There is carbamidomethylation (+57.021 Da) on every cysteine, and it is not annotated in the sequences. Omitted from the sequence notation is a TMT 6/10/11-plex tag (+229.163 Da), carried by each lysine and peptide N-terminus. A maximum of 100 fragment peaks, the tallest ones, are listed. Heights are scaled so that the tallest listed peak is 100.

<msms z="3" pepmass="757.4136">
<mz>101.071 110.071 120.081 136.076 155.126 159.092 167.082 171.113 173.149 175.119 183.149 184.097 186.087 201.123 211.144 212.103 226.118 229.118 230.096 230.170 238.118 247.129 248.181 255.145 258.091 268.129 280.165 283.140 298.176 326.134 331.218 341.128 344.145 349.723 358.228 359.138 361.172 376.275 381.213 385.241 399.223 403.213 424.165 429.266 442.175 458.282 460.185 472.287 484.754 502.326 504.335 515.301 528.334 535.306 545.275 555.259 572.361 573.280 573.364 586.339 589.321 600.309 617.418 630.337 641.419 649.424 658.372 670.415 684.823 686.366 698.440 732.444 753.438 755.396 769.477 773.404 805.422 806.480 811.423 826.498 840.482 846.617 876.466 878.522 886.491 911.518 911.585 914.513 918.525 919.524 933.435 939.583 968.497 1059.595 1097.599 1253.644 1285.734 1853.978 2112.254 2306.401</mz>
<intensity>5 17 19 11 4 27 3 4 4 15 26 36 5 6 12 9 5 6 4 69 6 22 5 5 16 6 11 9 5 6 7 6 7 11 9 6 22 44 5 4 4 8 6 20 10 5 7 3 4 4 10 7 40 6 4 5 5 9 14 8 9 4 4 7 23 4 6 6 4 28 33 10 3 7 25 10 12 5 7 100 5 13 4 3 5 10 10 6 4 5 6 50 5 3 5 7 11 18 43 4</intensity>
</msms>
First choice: NDNIPNAVWVWDIQK
Certainty: 0.90
Other possibilities: none
PTMs: only the fixed ones
Chemical formula: C99[13C]8H162N24[15N]2O28
Calculated mass: 2269.2261 Da
Matched intensity: 19%
Bond coverage: 9 of 14
Species: Homo sapiens
Observed mass: 2269.219 Da
Assignments:
230.17,tag ion
376.28,y1
686.37,b4
159.09,immonium W
504.34,y2
732.44,y4
573.28,b3
1253.64,b9
658.37,a4
840.48,y12-H2O++
101.07,immonium Q
968.50,b7
617.42,y3
918.53,y5

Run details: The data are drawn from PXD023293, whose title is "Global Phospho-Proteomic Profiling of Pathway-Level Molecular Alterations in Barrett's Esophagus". The specimen is from Homo sapiens. Pilot study mapping proteome and phosphoproteome changes in Barrett's esophagus lesions versus paired adjacent normal squamous tissue and biopsies from non-Barrett's patients. Two cohorts of ten biopsies each (discovery, deeply fractionated; validation, shallow) were TMT-multiplexed, with phosphopeptide enrichment. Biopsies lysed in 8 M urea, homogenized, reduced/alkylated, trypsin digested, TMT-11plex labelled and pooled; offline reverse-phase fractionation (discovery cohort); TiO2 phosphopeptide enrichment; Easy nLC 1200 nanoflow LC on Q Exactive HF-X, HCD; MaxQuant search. Peptides were generated by digestion with trypsin. Run on Q Exactive HF-X. The software merged each recognised isotope cluster into one peak at charge 1.